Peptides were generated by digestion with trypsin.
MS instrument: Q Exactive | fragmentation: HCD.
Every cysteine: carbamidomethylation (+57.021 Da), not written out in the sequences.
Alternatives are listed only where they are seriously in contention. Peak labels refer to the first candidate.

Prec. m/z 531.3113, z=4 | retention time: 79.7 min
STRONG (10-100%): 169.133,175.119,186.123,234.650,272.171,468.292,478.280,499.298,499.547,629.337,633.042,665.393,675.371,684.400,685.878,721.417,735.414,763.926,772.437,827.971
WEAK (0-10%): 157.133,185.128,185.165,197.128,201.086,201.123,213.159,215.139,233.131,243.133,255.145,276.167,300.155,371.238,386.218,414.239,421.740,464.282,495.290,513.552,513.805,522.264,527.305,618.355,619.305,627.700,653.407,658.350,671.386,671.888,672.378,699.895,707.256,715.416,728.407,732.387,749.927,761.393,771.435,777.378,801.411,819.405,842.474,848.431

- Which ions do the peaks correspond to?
  175.119 → y1
272.171 → y2
371.238 → y3
186.123 → y3^2+
468.292 → y4
234.650 → y4^2+
653.407 → y6
633.042 → y17^3+
665.393 → y18^3+
499.298 → y18^4+
684.400 → y19^3+
513.552 → y19^4+
629.337 → b12^2+
685.878 → b13^2+
735.414 → b14^2+
763.926 → b15^2+
827.971 → b16^2+
255.145 → y2-NH3
761.393 → b8-NH3
169.133 → PV-CO internal
185.165 → LV-CO internal
197.128 → PV internal
213.159 → LV internal
215.139 → EL-CO internal
243.133 → EL internal
499.547 → y18^4+ M+1
513.805 → y19^4+ M+1

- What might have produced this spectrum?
  AGPPTRPTPRPELVGKPVPR
Reliability: near certain, 99%